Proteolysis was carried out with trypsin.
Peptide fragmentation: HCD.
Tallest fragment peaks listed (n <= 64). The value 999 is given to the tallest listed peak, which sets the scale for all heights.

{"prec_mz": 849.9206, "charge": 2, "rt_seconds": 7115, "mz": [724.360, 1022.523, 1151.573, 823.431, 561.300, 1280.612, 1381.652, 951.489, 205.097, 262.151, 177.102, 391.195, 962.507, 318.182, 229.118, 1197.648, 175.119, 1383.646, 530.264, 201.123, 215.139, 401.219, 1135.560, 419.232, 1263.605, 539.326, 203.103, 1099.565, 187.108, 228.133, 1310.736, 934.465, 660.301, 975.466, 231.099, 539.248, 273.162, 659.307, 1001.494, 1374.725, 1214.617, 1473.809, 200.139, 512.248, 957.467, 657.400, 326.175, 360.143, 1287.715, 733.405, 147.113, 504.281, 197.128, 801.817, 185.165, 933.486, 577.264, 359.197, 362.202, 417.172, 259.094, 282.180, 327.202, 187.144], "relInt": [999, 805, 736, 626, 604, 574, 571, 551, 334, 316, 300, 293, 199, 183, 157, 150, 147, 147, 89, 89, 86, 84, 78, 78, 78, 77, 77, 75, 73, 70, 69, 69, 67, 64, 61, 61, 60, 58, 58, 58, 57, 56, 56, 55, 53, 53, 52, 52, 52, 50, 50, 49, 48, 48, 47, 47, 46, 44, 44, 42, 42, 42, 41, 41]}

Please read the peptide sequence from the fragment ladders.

In neutral form, the 2+ precursor at m/z 849.9206 has a mass of 1697.827 Da.

y series, read from the C-terminus, starting from water plus a proton (19.018):
y1 175.119: +156.101 = R
y2 262.151: +87.032 = S
y3 391.195: +129.044 = E
y4 504.281: +113.086 = L/I
y5 561.300: +57.019 = G
y6 724.360: +163.060 = Y
y7 823.431: +99.071 = V
y8 951.489: +128.058 = Q
y9 1022.523: +71.034 = A
y10 1151.573: +129.050 = E
y11 1280.612: +129.039 = E
y12 1381.652: +101.040 = T
From the last y ion to the intact peptide (MH+): 317.18 = an open gap

Beginning at a proton (1.007), read the b ions from the N-terminus:
b2 205.097: +204.090 = a gap that may be F + G (this step gives no order)
b3 318.182: +113.085 = L/I
b4 419.232: +101.050 = T
b 975.466: +556.234 = an open gap

What the steps support is [204.090]LTEEAQVYGLESR; they leave the rest open. Any L could be I.

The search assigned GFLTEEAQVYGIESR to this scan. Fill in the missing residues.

The gap of 204.090 is GF, calculated 204.090.
The peptide's calculated mass is 1697.826 Da.

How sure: 0.99
Matched peaks: {"175.119": "y1", "177.102": "a2", "187.144": "int. LT-CO", "197.128": "int. LT-H2O", "200.139": "int. QV-CO", "203.103": "int. TE-CO", "205.097": "b2", "215.139": "int. LT", "228.133": "int. QV", "231.099": "int. TE", "259.094": "int. EE", "262.151": "y2", "318.182": "b3", "391.195": "y3", "401.219": "b4-H2O", "419.232": "b4", "504.281": "y4", "530.264": "b5-H2O", "561.300": "y5", "659.307": "b6-H2O", "724.360": "y6", "823.431": "y7", "933.486": "y8-H2O", "934.465": "y8-NH3", "951.489": "y8", "957.467": "b9-H2O", "975.466": "b9", "1022.523": "y9", "1151.573": "y10", "1263.605": "y11-NH3", "1280.612": "y11", "1381.652": "y12"}